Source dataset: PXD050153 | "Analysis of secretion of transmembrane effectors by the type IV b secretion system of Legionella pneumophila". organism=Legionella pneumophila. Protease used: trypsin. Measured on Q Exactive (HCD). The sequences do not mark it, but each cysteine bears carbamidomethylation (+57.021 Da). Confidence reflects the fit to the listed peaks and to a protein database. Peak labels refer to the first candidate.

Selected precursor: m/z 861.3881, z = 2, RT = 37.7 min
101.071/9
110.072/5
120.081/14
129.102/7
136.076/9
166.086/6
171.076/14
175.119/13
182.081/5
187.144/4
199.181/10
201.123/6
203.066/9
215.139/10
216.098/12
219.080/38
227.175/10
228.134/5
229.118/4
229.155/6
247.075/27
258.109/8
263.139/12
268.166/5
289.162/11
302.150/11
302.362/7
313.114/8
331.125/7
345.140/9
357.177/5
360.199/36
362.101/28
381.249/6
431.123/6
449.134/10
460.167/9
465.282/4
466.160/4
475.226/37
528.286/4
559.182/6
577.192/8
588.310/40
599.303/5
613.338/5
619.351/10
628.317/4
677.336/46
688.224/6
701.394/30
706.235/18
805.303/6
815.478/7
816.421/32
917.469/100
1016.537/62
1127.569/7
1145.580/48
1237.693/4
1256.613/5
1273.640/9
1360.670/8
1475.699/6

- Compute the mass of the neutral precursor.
  The neutral mass is 1720.762 Da, from (m/z − 1.00728) × 2.

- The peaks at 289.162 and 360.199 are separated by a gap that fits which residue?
  Peak-to-peak difference 71.037; matches alanine (A), residue mass 71.037.

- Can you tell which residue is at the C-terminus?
  Arginine (R).

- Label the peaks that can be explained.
  y1 (175.119); y2 (289.162); y3 (360.199); y4 (475.226); y5 (588.310); y6 (701.394); y7 (816.421); y8 (917.469); y9 (1016.537); y10 (1145.580); y11 (1273.640); y12 (1360.670); y13 (1475.699); b2 (247.075); b3 (362.101); b4 (449.134); b5 (577.192); b6 (706.235); b7 (805.303); y10-H2O (1127.569); y11-NH3 (1256.613); y11-H2O++ (628.317); b4-H2O (431.123); b5-H2O (559.182); b6-H2O (688.224); a2 (219.080); int. IL-CO (199.181); int. VT (201.123); int. DS (203.066); int. SQ (216.098); int. IL (227.175); int. EV (229.118); int. QE (258.109); int. DSQ-H2O (313.114); int. DSQ (331.125); int. SQE (345.140); int. QEV (357.177); int. DSQE (460.167); Imm-Q (101.071)

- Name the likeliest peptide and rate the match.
  DMDSQEVTDILDANR, very high, 99%